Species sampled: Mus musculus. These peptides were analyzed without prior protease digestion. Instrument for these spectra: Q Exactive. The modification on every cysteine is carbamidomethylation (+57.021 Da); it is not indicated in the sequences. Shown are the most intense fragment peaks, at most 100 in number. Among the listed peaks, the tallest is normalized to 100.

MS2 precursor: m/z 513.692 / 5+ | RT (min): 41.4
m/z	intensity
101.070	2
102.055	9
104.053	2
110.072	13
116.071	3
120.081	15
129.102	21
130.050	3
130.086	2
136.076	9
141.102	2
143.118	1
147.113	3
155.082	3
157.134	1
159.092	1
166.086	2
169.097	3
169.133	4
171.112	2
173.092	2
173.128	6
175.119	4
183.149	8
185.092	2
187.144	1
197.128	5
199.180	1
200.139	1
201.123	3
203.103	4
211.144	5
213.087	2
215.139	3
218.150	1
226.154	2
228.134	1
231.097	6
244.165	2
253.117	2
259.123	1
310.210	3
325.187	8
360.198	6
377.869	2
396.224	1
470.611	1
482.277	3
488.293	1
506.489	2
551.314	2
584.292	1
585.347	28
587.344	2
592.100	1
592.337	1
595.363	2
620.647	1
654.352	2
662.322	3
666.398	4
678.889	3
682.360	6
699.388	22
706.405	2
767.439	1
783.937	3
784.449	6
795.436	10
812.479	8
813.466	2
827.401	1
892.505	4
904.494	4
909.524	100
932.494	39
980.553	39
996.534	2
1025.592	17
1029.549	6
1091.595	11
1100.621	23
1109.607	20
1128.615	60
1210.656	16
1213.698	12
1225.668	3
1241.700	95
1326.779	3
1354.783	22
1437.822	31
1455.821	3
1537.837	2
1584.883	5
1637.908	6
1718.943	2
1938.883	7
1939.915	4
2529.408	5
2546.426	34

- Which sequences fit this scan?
    LRVAPEEHPVLLTEAPLNPKANR (0.99)

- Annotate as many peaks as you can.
  102.055 is imm. E | 110.072 is imm. H | 141.102 is int. AP-CO | 143.118 is int. VA-CO | 169.097 is int. AP | 169.133 is int. PV-CO | 171.112 is int. VA | 175.119 is y_1 | 183.149 is int. PL-CO | 187.144 is int. LT-CO | 197.128 is int. PV | 200.139 is int. KA | 203.103 is int. TE-CO | 211.144 is int. PL | 213.087 is int. TE-H2O | 215.139 is int. LT | 226.154 is int. PK | 228.134 is int. LN | 231.097 is int. TE | 310.210 is int. PVL | 325.187 is b_6-NH3++ | 360.198 is y_3 | 396.224 is int. APLN | 482.277 is y_9-NH3++ | 488.293 is y_4 | 585.347 is y_5 | 666.398 is b_6 | 682.360 is y_6-NH3 | 699.388 is y_6 | 767.439 is a_7 | 783.937 is b_14-H2O++ | 795.436 is b_7 | 812.479 is y_7 | 892.505 is y_8-NH3 | 904.494 is a_8 | 909.524 is y_8 | 932.494 is b_8 | 980.553 is y_9 | 1029.549 is b_9 | 1091.595 is y_10-H2O | 1100.621 is a_10 | 1109.607 is y_10 | 1128.615 is b_10 | 1210.656 is y_11 | 1213.698 is a_11 | 1241.700 is b_11 | 1354.783 is b_12 | 1437.822 is b_13-H2O | 1455.821 is b_13 | 1584.883 is b_14 | 1637.908 is b_15-H2O

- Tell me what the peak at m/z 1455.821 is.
  You are looking at b_13 at m/z 1455.821, which corresponds to the first 13 residues (LRVAPEEHPVLLT), charge 1+.